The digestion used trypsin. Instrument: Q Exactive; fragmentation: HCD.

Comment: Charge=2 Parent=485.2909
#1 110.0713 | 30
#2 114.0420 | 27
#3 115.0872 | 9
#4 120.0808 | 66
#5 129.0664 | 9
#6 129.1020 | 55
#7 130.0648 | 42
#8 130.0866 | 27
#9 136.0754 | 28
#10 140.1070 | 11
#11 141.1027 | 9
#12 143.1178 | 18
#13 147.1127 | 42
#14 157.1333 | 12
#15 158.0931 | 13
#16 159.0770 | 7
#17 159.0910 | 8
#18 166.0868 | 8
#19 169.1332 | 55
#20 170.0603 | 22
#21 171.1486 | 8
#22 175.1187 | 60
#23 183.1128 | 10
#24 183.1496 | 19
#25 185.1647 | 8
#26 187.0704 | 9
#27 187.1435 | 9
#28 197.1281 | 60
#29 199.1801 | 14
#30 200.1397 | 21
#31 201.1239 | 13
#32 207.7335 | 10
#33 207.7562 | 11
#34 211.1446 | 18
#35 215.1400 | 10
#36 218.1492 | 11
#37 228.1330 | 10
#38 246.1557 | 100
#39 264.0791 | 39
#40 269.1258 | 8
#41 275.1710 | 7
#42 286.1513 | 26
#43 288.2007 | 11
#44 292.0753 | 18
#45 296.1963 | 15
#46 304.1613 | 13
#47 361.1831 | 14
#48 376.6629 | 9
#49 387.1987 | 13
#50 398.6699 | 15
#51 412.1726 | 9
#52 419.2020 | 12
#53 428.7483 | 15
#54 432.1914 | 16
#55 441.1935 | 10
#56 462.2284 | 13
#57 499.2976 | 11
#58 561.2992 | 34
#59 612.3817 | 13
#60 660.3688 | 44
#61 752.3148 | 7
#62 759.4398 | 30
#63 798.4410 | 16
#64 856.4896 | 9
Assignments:
175.1187: y(1)
246.1557: y(2)
361.1831: y(3)
462.2284: y(4)
561.2992: y(5)
660.3688: y(6)
759.4398: y(7)
856.4896: y(8)
428.7483: y(8)++
211.1446: b(2)
158.0931: y(1)-NH3
183.1496: a(2)
296.1963: internal-PVV
Candidate: IPVVVTN(+0.98)AR [confident]
Calculated mass: 968.5655 Da; Mass error: +1.8 ppm; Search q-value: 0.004; Order not shown by the fragments: none